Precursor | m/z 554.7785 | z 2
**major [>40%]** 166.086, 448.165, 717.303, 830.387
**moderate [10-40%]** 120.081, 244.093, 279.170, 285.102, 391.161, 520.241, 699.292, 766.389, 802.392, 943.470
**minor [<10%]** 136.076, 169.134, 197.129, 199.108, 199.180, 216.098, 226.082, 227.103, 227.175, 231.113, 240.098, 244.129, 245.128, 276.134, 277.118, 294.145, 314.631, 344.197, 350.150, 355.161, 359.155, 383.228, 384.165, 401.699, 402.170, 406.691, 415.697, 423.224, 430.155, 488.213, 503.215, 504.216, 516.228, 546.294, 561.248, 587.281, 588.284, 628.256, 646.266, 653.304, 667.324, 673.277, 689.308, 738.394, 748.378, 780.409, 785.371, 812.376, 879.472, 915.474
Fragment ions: {"166.086": "y1", "279.170": "y2", "285.102": "b2", "448.165": "b3", "646.266": "b5", "717.303": "b6", "359.155": "b6^2", "830.387": "b7", "415.697": "b7^2", "943.470": "b8", "384.165": "b3-CH4SO", "430.155": "b3-H2O", "628.256": "b5-H2O", "314.631": "b5-H2O^2", "653.304": "b6-CH4SO", "699.292": "b6-H2O", "350.150": "b6-H2O^2", "766.389": "b7-CH4SO", "812.376": "b7-H2O", "406.691": "b7-H2O^2", "879.472": "b8-CH4SO", "689.308": "a6", "802.392": "a7", "915.474": "a8", "199.108": "internal PT", "199.180": "internal LL-CO", "227.175": "internal LL", "383.228": "internal PTAL", "120.081": "imm(F)", "136.076": "imm(Y)"}
Best candidate: M[+15.9949]HYPTALLF, high, 99%
Modified residues: oxidation on M1 | Calculated mass: 1107.5423 Da | Mass error: +0.1 ppm | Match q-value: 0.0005 | Protein's organism: Homo sapiens | Neutral mass: 1107.542 Da
Likely also present: NEFPVPEQF (2+), giving b2 244.093, y2 294.145, b3 391.161, b4 488.213, y4 520.241, b5 587.281

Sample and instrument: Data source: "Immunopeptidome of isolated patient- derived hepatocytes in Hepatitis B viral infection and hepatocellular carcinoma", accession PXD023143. Sampled organism(s): Homo sapiens. Recorded for this sample: extract: HLA-I bound peptides (immunoprecipitation). Protease digestion: not performed. Fragment spectra were generated by HCD and measured on Orbitrap Fusion Lumos.